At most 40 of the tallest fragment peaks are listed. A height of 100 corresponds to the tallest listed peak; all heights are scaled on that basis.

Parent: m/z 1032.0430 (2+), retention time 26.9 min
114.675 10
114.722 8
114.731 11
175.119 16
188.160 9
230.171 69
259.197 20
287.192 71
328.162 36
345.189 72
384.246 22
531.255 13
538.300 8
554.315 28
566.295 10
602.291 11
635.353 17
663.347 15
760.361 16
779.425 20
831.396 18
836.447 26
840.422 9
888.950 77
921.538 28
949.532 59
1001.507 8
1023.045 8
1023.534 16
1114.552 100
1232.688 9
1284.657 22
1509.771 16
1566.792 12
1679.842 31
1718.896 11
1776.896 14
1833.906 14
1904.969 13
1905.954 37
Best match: [TMT6plex]-GPP[Oxidation]GPQGLP[Oxidation]GLAGTAGEP[Oxidation]GR - 0.75
Peak annotations: 175.119 [y1], 230.171 [tag ion], 259.197 [a1], 287.192 [b1], 328.162 [y3-NH3], 345.189 [y3], 384.246 [b2], 531.255 [y5], 554.315 [b4], 566.295 [int. P[Oxidation]GPQGL], 602.291 [y6], 760.361 [y8], 779.425 [b6], 831.396 [y9], 836.447 [b7], 840.422 [y18++], 888.950 [y19++], 921.538 [a8], 949.532 [b8], 1001.507 [y11], 1023.045 [parent-H2O++], 1023.534 [parent-NH3++], 1114.552 [y12], 1232.688 [b11], 1284.657 [y14], 1509.771 [y16], 1566.792 [y17], 1679.842 [y18], 1718.896 [b17], 1776.896 [y19]

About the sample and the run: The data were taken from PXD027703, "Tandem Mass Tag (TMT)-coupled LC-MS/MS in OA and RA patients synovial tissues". Organism: Homo sapiens. Experimental condition: run type: fraction series; material: synovial tissue; mixed groups: rheumatoid arthritis pools and osteoarthritis pools; extract: high pH reversed-phase peptide fraction. Proteins were subjected to digestion with trypsin. Note that the data were acquired on Q Exactive with HCD fragmentation.